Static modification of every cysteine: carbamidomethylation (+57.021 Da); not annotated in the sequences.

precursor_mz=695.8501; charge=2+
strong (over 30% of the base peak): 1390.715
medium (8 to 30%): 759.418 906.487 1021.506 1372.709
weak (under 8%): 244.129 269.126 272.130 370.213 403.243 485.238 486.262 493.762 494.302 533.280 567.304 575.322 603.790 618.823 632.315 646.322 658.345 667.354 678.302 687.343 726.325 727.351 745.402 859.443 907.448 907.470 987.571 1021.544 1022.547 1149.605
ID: GPSKDFINEVER (firm, 99%)
PTMs: none
Molecular formula: C60H95N17O21
Calculated monoisotopic mass: 1389.6888 Da
Stretches of unproven order: V10-R12
What each peak is: 403.243 y3, 646.322 y5, 759.418 y6, 906.487 y7, 1021.506 y8, 1149.605 y9, 618.823 y10++, 667.354 y11++, 370.213 b4, 485.238 b5, 632.315 b6, 745.402 b7, 859.443 b8, 658.345 y11-H2O++, 687.343 parent-NH3++, 1390.715 parent

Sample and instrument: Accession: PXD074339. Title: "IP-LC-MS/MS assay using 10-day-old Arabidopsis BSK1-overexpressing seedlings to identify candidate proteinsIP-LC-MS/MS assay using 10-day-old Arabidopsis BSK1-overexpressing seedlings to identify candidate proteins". The biological source of the sample is Arabidopsis thaliana. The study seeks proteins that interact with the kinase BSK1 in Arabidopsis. Experimental condition: material: seedlings; time: 10 days; extract: anti-GFP immunoprecipitation. Proteins were digested with trypsin. Acquisition: CID on timsTOF Pro.